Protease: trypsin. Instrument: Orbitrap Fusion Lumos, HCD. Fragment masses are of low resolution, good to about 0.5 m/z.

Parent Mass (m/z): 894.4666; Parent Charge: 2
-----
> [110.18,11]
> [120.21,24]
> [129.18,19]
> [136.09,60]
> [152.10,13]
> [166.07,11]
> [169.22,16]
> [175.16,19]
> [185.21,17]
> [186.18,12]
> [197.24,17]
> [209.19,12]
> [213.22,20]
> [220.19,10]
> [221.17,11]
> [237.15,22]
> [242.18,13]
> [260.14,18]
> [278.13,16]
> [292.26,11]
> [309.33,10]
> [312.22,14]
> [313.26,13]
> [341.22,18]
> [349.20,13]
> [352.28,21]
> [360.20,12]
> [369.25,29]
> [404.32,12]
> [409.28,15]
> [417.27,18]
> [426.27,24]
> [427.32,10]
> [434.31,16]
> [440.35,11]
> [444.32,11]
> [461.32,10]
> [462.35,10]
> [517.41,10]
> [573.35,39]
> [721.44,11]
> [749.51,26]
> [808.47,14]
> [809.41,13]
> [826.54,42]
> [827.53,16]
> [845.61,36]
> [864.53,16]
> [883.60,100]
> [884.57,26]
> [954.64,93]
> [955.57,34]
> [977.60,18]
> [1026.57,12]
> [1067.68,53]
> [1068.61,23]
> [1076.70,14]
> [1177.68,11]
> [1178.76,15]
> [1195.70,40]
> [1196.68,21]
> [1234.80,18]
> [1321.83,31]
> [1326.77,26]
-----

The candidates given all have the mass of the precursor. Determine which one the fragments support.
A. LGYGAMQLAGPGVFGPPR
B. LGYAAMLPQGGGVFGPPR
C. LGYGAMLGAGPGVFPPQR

A - LGYGAMQLAGPGVFGPPR. Matched b and y ion counts: 13 for A, 6 for B and 6 for C.

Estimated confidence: 99%
Assigned peaks: 175.16 y1+, 369.25 y3+, 426.27 y4+, 573.35 y5+, 826.54 y8+, 883.60 y9+, 954.64 y10+, 1067.68 y11+, 1195.70 y12+, 1326.77 y13+, 721.44 b7+, 352.28 y3-NH3+, 409.28 y4-NH3+, 808.47 y8-H2O+, 444.32 b5-H2O+, 434.31 a5+, 120.21 imm. F, 136.09 imm. Y, 827.53 y8+ iso1, 884.57 y9+ iso1, 955.57 y10+ iso1, 1068.61 y11+ iso1, 1196.68 y12+ iso1